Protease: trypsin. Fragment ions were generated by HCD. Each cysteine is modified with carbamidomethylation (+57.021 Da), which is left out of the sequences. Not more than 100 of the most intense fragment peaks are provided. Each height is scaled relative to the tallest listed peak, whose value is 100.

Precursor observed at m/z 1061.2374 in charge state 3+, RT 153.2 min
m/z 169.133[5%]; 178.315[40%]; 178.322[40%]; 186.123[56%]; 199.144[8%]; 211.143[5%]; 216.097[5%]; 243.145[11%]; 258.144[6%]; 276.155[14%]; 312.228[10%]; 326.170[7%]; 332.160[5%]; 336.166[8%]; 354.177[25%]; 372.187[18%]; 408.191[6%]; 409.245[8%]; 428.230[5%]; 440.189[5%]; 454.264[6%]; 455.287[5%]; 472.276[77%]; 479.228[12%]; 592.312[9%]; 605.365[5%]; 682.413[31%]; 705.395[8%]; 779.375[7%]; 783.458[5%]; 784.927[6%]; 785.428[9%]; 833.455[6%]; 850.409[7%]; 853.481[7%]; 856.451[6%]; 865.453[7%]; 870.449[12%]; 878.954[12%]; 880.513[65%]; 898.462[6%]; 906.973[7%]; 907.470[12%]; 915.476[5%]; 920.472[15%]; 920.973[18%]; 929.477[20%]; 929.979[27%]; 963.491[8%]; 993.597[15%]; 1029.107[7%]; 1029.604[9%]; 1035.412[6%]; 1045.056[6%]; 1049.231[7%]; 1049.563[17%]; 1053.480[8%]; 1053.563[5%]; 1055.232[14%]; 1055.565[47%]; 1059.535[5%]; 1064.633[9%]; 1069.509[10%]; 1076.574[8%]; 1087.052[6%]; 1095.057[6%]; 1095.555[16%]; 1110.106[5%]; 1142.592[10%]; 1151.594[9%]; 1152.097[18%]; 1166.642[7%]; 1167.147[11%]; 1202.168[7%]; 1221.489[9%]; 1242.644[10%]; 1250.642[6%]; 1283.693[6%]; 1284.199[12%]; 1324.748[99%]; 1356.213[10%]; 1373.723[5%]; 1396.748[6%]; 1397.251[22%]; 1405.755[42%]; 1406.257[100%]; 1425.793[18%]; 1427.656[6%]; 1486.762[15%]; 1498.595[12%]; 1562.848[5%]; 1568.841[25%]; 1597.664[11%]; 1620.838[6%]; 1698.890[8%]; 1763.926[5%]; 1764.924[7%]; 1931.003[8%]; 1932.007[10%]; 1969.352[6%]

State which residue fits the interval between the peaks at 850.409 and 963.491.
A residue mass of 113.084, that of leucine or isoleucine (L/I), matches the observed gap of 113.082.

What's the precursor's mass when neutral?
By the relation M = (m/z − 1.00728) × 3, M is 3180.690 Da.

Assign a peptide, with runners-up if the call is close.
EGGKPFYALLQTLSNHTPYALPTPLPVEK [99%]

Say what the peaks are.
- 276.155: y(2)
- 472.276: y(4)
- 682.413: y(6)
- 783.458: y(7)
- 880.513: y(8)
- 993.597: y(9)
- 1064.633: y(10)
- 1324.748: y(12)
- 1425.793: y(13)
- 1562.848: y(14)
- 1763.926: y(16)
- 1053.563: y(19)(2+)
- 1110.106: y(20)(2+)
- 1166.642: y(21)(2+)
- 1202.168: y(22)(2+)
- 1283.693: y(23)(2+)
- 1405.755: y(25)(2+)
- 372.187: b(4)
- 779.375: b(7)
- 850.409: b(8)
- 963.491: b(9)
- 1076.574: b(10)
- 878.954: b(16)(2+)
- 929.477: b(17)(2+)
- 1059.535: b(19)(2+)
- 1095.057: b(20)(2+)
- 1151.594: b(21)(2+)
- 1250.642: b(23)(2+)
- 258.144: y(2)-H2O
- 454.264: y(4)-H2O
- 1045.056: y(19)-NH3(2+)
- 1396.748: y(25)-H2O(2+)
- 1397.251: y(25)-NH3(2+)
- 354.177: b(4)-H2O
- 920.472: b(17)-H2O(2+)
- 1142.592: b(21)-H2O(2+)
- 216.097: a(3)
- 1055.232: precursor-H2O(3+)
- 1055.565: precursor-NH3(3+)
- 186.123: GK internal
- 211.143: LP internal
- 243.145: GGK internal
- 326.170: PVE internal
- 332.160: PYA internal
- 336.166: HTP internal
- 408.191: PFY internal
- 409.245: LPTP internal
- 440.189: SNHT internal
- 479.228: PFYA internal
- 592.312: PFYAL internal
- 605.365: PTPLPV internal
- 705.395: PFYALL internal
- 920.973: b(17)-H2O(2+) isotope
- 929.979: b(17)(2+) isotope
- 1152.097: b(21)(2+) isotope
- 1167.147: y(21)(2+) isotope
- 1284.199: y(23)(2+) isotope
- 1406.257: y(25)(2+) isotope
- 1764.924: y(16) isotope